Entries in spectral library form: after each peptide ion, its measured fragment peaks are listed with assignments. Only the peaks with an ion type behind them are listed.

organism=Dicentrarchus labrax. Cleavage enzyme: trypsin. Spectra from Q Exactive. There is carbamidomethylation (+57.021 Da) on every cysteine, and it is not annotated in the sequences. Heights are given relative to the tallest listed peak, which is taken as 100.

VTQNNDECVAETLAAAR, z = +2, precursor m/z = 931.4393
173.128 6 a2
175.119 17 y1
183.113 11 b2-H2O
212.103 4 internal-TQ-H2O
215.114 3 internal-QN-CO
230.114 9 internal-TQ
243.109 5 internal-QN
246.156 18 y2
311.171 14 b3-H2O
317.192 26 y3
344.121 4 internal-NND
344.157 4 internal-TQN
388.231 30 y4
501.315 18 y5
540.242 4 b5-NH3
602.361 38 y6
655.268 8 b6-NH3
731.403 33 y7
784.430 6 y8-H2O
802.441 100 y8
822.375 8 y15-H2O++
901.509 38 y9
1061.542 58 y10
1172.571 7 y11-H2O
1190.585 43 y11
1305.611 29 y12
1419.648 32 y13
1516.665 5 y14-NH3
1533.705 26 y14
1644.725 7 y15-NH3
Match confidence: almost certain